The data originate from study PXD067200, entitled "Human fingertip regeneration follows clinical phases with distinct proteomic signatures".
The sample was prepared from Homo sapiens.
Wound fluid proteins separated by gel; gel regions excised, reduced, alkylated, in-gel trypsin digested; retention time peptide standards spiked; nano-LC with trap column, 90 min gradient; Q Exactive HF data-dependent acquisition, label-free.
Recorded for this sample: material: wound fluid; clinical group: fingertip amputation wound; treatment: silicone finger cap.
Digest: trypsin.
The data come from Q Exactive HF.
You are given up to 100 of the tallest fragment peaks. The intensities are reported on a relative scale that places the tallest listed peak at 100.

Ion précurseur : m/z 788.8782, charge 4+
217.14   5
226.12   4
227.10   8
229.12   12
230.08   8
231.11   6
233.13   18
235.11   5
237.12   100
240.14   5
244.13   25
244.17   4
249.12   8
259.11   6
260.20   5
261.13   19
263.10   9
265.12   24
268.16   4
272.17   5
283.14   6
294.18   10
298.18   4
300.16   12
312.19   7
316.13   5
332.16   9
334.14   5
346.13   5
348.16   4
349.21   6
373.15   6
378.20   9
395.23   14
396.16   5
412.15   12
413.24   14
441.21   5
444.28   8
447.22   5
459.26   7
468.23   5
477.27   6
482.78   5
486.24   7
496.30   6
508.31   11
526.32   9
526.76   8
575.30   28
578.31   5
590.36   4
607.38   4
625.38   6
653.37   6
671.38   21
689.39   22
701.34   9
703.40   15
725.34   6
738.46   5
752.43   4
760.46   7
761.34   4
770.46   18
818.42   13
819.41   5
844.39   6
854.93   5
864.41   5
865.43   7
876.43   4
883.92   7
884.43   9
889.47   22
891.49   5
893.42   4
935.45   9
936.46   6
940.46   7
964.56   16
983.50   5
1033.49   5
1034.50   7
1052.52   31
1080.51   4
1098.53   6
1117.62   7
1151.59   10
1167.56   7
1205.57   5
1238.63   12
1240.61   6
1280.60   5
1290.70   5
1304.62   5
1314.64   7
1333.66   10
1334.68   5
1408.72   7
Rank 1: TYM[Oxidation]LAFDVN[Deamidated]DEKNWGLSVYADKPETTK
P(correct): 0.80
Lower-ranked matches: TYM[Oxidation]LAFDVNDEKNWGLSVYADKPETTK isolated at M+1, 0.10
The 1 Da shift has two readings: isotope or deamidation.
Protein's organism: Homo sapiens | Observed mass: 3151.484 Da
Annotated peaks for the first candidate: a2 (237.12) | y9 (1052.52) | y5 (575.30) | b2 (265.12) | y8 (889.47) | y6 (703.40) | y7 (818.42) | y11 (1238.63) | b3 (412.15) | y10 (1151.59) | int. M[Oxidation]LA (332.16) | b24+++ (935.45) | y9++ (526.76) | y9-H2O (1034.50) | y23++ (1314.64) | y13 (1408.72) | y3 (349.21) | y4-NH3++ (231.11) | y19++ (1098.53) | b6-H2O (725.34) | y17++ (983.50) | b22-H2O++ (1280.60) | y21++ (1205.57) | y15++ (854.93) | y12-NH3 (1334.68) | int. LAFD (447.22) | int. AFD (334.14) | b3-CH4SO (348.16)